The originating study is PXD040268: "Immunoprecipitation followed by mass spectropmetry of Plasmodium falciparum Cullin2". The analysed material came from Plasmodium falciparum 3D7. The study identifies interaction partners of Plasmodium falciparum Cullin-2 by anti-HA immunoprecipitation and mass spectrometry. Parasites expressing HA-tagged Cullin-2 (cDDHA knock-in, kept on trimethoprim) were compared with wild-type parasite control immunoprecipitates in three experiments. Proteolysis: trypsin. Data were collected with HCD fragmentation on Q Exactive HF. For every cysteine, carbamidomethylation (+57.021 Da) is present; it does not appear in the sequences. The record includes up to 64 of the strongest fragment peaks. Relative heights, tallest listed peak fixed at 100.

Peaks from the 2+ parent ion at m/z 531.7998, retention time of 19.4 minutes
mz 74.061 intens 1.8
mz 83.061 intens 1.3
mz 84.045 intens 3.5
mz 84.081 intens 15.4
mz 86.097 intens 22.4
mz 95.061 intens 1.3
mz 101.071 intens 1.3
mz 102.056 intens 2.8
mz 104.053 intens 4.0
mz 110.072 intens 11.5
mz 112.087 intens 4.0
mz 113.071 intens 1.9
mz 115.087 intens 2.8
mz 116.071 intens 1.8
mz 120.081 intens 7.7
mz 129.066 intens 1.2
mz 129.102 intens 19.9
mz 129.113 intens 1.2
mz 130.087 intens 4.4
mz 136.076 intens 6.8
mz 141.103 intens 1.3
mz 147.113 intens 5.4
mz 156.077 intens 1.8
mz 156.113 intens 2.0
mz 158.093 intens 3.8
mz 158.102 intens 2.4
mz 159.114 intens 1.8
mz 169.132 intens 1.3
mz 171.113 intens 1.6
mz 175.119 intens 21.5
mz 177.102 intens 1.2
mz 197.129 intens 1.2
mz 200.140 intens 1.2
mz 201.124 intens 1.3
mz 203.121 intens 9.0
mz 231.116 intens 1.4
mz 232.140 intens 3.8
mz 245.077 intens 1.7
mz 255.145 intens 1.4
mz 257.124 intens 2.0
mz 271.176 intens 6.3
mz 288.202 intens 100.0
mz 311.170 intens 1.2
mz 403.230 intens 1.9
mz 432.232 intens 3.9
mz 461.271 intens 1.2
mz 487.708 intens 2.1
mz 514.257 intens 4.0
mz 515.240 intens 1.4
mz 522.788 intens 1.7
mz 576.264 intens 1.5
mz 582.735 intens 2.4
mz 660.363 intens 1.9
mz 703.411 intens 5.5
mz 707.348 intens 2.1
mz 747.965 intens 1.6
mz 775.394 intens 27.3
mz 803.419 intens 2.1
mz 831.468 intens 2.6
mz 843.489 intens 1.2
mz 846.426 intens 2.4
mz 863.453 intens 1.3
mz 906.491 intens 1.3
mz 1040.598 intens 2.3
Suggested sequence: AKPVLEDLR plus a sodium ion in place of a proton (+21.982 Da), site not determined
Est. probability: 90%
Species: Bos taurus
Neutral mass: 1061.585 Da
Ion assignments: imm(K-NH3) (84.081); imm(L/I) (86.097); imm(R-NH3) (112.087); imm(R) (129.113); y(1)-NH3 (158.093); int PV-CO (169.132); y(1) (175.119); int PV (197.129); b(2) (200.140); y(2)-NH3 (271.176); y(2) (288.202); y(3) (403.230); y(7)^2 (432.232); precursor-H2O^2 (522.788); int PVLE(na)D (576.264); b(6) (660.363); b(7) (775.394); y(7)-NH3 (846.426); y(7) (863.453)